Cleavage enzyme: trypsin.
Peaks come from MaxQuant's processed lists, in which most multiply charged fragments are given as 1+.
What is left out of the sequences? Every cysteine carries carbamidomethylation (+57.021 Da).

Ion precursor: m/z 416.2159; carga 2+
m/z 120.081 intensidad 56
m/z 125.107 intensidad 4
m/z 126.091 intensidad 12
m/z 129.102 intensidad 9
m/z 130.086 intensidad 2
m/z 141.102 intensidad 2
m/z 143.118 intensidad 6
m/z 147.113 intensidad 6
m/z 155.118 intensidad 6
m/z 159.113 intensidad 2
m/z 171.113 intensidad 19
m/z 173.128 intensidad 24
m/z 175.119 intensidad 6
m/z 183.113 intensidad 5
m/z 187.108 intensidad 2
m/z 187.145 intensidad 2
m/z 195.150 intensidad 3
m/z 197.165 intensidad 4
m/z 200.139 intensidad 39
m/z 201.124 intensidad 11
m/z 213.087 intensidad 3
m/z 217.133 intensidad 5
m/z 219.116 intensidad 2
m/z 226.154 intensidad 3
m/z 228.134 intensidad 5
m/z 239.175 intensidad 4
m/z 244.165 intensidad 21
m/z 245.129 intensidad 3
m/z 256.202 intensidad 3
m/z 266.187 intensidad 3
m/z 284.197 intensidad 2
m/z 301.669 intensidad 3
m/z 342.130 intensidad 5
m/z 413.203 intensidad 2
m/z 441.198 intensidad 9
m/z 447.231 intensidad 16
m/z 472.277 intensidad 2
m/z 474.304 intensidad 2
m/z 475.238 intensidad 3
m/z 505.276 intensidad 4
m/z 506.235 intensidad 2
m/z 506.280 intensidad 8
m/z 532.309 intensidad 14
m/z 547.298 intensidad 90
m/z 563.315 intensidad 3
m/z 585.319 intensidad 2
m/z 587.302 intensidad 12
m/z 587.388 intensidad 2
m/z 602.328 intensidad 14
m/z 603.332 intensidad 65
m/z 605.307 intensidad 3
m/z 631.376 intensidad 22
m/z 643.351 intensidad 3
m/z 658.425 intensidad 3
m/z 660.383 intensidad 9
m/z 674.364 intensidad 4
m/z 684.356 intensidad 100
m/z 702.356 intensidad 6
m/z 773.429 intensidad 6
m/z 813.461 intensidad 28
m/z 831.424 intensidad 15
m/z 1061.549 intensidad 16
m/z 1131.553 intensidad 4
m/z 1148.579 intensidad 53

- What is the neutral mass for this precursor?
  830.417 Da, i.e. (m/z − 1.00728) × 2.

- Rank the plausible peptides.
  {"FPDEVPK": "95%"}

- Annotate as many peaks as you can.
  147.113 = y1; 244.165 = y2; 472.277 = y4; 587.302 = y5; 684.356 = y6; 245.129 = b2; 129.102 = y1-H2O; 130.086 = y1-NH3; 226.154 = y2-H2O; 217.133 = a2; 831.424 = p; 342.130 = PDE internal; 441.198 = PDEV internal; 120.081 = imm. F

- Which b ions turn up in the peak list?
  b2.

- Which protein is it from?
  peptidylprolyl isomerase (LOC104232120, A0A1U7WUE8, Nicotiana sylvestris), residues 93 to 99 (shared; other genes: 2).

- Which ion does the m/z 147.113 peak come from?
  The signal at m/z 147.113 is annotated y1: the last residue (K), charge 1+.